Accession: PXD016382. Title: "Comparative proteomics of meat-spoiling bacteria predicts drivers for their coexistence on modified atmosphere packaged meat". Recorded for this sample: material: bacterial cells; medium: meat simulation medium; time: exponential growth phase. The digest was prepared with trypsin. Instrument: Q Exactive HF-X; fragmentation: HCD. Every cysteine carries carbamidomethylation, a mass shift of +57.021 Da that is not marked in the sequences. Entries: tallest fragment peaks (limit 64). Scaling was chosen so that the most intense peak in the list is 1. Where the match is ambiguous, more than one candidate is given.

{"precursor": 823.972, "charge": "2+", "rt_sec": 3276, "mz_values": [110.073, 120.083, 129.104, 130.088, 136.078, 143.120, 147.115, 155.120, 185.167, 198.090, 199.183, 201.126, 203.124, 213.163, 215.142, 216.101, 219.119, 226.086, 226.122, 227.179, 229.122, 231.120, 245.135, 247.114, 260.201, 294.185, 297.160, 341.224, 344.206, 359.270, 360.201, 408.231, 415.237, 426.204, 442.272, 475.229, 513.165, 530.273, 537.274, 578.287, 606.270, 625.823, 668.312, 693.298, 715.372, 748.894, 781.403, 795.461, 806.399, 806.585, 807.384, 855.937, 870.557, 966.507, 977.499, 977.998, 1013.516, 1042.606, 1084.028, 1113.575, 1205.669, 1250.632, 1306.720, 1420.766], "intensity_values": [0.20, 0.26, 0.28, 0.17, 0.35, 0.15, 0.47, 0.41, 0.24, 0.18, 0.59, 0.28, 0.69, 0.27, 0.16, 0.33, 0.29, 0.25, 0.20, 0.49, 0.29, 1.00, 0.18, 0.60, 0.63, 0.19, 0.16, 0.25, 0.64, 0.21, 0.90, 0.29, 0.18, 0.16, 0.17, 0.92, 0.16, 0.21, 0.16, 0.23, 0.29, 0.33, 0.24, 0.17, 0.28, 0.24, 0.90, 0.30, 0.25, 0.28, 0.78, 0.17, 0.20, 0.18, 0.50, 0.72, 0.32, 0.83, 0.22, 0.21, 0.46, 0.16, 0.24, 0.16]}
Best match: LLNTYGDNGNLLVLK (prob. 99%)
Elemental formula: C74H123N19O23
Theoretical neutral mass: 1645.9039 Da
Interpreted peaks: y10 1042.61 | y2 260.20 | a2 199.18 | b2 227.18 | y1 147.12 | y11 1205.67 | immonium Y 136.08 | y1-H2O 129.10 | b3 341.22 | y12 1306.72 | y3 359.27 | y8 870.56 | y1-NH3 130.09 | b4 442.27 | y13 1420.77